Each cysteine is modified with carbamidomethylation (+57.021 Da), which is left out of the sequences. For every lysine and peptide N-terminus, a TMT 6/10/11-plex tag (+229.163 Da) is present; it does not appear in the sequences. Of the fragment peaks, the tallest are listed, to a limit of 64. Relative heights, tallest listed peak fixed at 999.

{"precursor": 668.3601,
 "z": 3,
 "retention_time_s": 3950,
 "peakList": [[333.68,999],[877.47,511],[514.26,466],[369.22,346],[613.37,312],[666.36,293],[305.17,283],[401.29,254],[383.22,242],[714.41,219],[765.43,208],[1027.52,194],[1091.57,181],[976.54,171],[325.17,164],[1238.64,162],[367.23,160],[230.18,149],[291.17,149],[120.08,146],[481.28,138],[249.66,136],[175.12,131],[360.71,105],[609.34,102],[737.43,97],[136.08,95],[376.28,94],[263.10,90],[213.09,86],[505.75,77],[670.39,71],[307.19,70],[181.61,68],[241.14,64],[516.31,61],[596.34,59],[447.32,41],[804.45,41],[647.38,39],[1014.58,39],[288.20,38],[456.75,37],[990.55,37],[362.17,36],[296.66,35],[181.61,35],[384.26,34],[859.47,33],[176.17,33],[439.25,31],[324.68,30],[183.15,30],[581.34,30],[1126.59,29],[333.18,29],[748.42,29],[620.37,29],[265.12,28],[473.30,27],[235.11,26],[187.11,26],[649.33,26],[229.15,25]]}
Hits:
  HNQGVFDVYTPDILR (99%)
PTMs: only the fixed ones
Calculated monoisotopic mass: 2002.0475 Da
Precursor error: +5.5 ppm
Matched intensity: 82%
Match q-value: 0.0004
Species: Escherichia coli
Measured neutral mass: 2002.058 Da
Specificity: one end was not made by the enzyme
Order taken from the database: none
Peak assignments: 120.08 = imm(F); 136.08 = imm(Y); 175.12 = y1; 213.09 = internal-PD; 235.11 = internal-FD-CO; 241.14 = b2++; 249.66 = y4-H2O++; 263.10 = internal-FD; 265.12 = internal-YT; 288.20 = y2; 296.66 = b3-NH3++; 305.17 = b3++; 307.19 = y5++; 324.68 = b4-H2O++; 325.17 = b4-NH3++; 333.68 = b4++; 362.17 = internal-VFD; 367.23 = b1; 383.22 = b5++; 384.26 = y3-NH3; 401.29 = y3; 439.25 = internal-PDIL; 456.75 = b6++; 481.28 = b2; 505.75 = b7-NH3++; 514.26 = b7++; 516.31 = y4; 581.34 = a3; 596.34 = y5-NH3; 609.34 = b3; 613.37 = y5; 649.33 = b4-NH3; 666.36 = b4; 714.41 = y6; 737.43 = a5; 765.43 = b5; 859.47 = y7-H2O; 877.47 = y7; 976.54 = y8; 1027.52 = b7; 1091.57 = y9; 1126.59 = b8; 1238.64 = y10

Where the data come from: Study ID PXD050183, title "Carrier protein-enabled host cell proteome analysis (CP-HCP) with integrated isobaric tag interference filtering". Origin (species): Escherichia coli. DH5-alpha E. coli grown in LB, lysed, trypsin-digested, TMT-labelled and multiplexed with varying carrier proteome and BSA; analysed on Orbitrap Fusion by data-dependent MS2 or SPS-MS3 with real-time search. Recorded for this sample: strain: DH5-alpha; material: cell lysate digest; medium: LB broth. Proteolysis: trypsin. MS instrument: Orbitrap Fusion | fragmentation: HCD.